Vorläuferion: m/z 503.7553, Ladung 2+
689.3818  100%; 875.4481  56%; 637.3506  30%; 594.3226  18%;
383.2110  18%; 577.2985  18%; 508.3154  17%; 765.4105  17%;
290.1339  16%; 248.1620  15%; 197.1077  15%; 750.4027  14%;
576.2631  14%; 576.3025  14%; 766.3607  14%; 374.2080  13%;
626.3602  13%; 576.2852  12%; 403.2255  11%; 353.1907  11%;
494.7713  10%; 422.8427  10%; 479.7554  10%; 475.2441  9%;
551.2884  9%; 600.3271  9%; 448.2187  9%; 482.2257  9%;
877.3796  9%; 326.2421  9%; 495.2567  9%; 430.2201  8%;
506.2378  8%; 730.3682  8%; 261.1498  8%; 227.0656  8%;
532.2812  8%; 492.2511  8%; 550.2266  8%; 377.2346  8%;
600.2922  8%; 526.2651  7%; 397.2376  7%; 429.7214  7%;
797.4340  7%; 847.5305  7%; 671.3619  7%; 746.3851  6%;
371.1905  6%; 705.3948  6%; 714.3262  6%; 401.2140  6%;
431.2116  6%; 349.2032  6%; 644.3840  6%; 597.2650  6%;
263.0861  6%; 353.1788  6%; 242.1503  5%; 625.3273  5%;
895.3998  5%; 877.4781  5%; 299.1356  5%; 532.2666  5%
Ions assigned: 475.24 y4, 576.30 y5, 689.38 y6, 875.45 y7, 431.21 b3, 532.27 b4, 671.36 y6-H2O, 429.72 y7-NH3++, 714.33 b6-H2O, 290.13 a2
Proposed sequence: MWLTEAQK - 98%
Molecular formula: C45H71N11O13S | Theoretical neutral mass: 1005.4954 Da | Precursor error: +0.7 ppm | Explained intensity: 30% | Bond coverage: 4 of 7 | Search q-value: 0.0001 | Neutral mass: 1005.496 Da

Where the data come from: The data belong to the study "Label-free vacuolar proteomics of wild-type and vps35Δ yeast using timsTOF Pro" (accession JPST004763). Origin (species): Saccharomyces cerevisiae. The sample: strain: BY4741; material: isolated vacuoles; genotype: vps35 deletion; time: stationary phase. Proteins were cut into peptides with trypsin. The measurements were made on timsTOF Pro.